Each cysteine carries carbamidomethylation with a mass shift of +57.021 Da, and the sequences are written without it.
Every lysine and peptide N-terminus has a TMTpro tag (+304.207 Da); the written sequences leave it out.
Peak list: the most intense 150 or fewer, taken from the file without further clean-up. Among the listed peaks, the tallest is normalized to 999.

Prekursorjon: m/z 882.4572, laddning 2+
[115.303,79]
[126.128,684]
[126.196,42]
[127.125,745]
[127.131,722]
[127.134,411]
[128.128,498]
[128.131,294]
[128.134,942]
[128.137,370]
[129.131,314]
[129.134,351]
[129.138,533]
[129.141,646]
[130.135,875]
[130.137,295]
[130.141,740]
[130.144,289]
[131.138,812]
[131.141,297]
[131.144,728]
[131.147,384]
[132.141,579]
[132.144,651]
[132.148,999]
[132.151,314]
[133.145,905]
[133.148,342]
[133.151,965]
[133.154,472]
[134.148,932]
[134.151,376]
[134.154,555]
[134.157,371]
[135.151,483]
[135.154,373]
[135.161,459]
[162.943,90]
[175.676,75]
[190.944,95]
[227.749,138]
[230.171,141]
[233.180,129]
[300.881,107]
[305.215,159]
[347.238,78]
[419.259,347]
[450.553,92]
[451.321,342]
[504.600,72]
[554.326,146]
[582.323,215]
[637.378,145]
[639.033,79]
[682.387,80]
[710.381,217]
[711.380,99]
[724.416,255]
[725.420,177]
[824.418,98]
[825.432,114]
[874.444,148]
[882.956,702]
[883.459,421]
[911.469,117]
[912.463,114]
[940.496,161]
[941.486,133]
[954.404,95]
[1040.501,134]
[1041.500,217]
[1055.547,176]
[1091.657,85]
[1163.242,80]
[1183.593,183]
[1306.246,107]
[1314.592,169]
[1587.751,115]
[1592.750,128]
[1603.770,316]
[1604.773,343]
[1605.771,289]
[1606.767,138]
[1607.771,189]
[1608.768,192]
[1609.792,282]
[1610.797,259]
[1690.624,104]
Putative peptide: NYQNSESGEK (secure)
Calculated monoisotopic mass: 1762.8983 Da
Error: +0.9 ppm
Bonds covered: 8 of 9
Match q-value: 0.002
Taxon: Homo sapiens
Measured neutral mass: 1762.900 Da
Peak labels: reporter ion 126.128, reporter ion 127.125, reporter ion 127.131, reporter ion 127.134, reporter ion 128.128, reporter ion 128.131, reporter ion 128.134, reporter ion 128.137, reporter ion 129.131, reporter ion 129.134, reporter ion 129.138, reporter ion 129.141, reporter ion 130.135, reporter ion 130.137, reporter ion 130.141, reporter ion 130.144, reporter ion 131.138, reporter ion 131.141, reporter ion 131.144, reporter ion 131.147, reporter ion 132.141, reporter ion 132.144, reporter ion 132.148, reporter ion 132.151, reporter ion 133.145, reporter ion 133.148, reporter ion 133.151, reporter ion 133.154, reporter ion 134.148, reporter ion 134.151, reporter ion 134.154, reporter ion 134.157, reporter ion 135.151, reporter ion 135.154, reporter ion 135.161, whole tag 305.215, b(1) 419.259, y(1) 451.321, a(2) 554.326, b(2) 582.323, y(3) 637.378, a(3) 682.387, b(3) 710.381, b(3) iso1 711.380, y(4) 724.416, y(4) iso1 725.420, b(4) 824.418, a(5) 883.459, b(5) 911.469, y(6) 940.496, b(6) 1040.501

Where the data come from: Species of origin: Homo sapiens. Conditions of this sample: material: cells. Enzyme: trypsin. Dissociation method: HCD.